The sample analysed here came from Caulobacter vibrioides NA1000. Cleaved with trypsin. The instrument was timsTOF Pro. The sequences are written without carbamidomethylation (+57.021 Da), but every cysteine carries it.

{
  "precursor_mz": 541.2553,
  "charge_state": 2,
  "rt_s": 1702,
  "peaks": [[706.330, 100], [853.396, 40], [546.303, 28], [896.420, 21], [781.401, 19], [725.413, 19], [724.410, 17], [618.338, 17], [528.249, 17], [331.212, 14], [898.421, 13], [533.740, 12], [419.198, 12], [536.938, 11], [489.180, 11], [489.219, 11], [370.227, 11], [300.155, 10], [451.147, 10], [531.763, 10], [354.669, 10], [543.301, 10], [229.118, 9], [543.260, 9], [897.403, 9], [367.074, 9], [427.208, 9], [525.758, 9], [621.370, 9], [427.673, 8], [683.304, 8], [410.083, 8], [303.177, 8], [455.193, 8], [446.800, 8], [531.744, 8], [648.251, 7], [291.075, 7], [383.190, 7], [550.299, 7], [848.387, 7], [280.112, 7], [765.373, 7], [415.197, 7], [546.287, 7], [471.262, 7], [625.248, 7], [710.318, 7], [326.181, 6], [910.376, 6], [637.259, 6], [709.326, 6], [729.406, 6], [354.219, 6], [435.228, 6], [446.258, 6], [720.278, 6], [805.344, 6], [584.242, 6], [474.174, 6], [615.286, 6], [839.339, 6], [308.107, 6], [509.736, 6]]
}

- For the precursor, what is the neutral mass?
  Mass (neutral) 1080.496 Da, computed as (m/z − 1.00728) × 2.

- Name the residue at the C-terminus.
  Arginine, written R.

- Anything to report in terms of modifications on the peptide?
  None to report.

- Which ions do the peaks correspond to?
  - 331.212: y3 +GVR
- 546.303: y5 +TN
- 706.330: y6 +C
- 853.396: y7 +F
- 427.208: y7++
- 229.118: b2 +DL
- 637.259: b5 +FCT

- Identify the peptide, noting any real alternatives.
  DLFCTNGVR
P(correct): 99%

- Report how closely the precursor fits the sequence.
  Error in ppm: -5.7 (calculated m/z 541.2584).

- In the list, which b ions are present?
  b2 and b5.

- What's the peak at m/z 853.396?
  That peak, m/z 853.396, is y7: the last 7 residues (FCTNGVR), charge 1+.